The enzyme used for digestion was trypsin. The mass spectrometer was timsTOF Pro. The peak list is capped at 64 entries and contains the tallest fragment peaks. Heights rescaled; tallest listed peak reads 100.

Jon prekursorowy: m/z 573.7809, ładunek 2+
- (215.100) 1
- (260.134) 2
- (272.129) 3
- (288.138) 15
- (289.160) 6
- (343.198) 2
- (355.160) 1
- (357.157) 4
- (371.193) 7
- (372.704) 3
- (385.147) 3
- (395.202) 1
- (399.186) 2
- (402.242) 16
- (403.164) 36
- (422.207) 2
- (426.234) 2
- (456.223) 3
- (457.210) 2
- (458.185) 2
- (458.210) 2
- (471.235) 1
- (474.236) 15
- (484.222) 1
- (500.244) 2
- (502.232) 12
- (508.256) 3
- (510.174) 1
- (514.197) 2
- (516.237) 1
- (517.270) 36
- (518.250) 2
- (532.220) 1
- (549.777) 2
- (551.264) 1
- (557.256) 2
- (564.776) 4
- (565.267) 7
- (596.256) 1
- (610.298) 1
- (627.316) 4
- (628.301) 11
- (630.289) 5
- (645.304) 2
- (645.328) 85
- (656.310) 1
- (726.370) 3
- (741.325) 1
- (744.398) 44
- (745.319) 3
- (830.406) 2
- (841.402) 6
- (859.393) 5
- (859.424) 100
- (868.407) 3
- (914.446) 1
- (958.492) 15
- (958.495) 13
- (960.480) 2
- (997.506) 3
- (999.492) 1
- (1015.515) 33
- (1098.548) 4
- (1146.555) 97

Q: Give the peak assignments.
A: 289.160 (y2 +NR) | 402.242 (y3 +I) | 517.270 (y4 +D) | 645.328 (y5 +Q) | 744.398 (y6 +V) | 372.704 (y6^2) | 859.424 (y7 +D) | 958.495 (y8 +V) | 1015.515 (y9 +G) | 508.256 (y9^2) | 288.138 (b3 +MGV) | 403.164 (b4 +D) | 502.232 (b5 +V) | 630.289 (b6 +Q) | 745.319 (b7 +D) | 500.244 (y4-NH3) | 627.316 (y5-H2O) | 628.301 (y5-NH3) | 841.402 (y7-H2O) | 471.235 (y8-NH3^2) | 997.506 (y9-H2O) | 385.147 (b4-H2O) | 484.222 (b5-H2O) | 474.236 (a5) | 564.776 (parent-H2O^2) | 565.267 (parent-NH3^2) | 1146.555 (parent) | 215.100 (int. VD) | 371.193 (int. GVDV) | 458.185 (int. DVQD)

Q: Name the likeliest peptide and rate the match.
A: MGVDVQDINR 99%

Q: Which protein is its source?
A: Phosphoesterase RecJ domain protein (Amuc_0750, B2UQ51), residues 190 to 199.

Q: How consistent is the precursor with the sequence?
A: -2.3 ppm, based on a calculated m/z of 573.7822.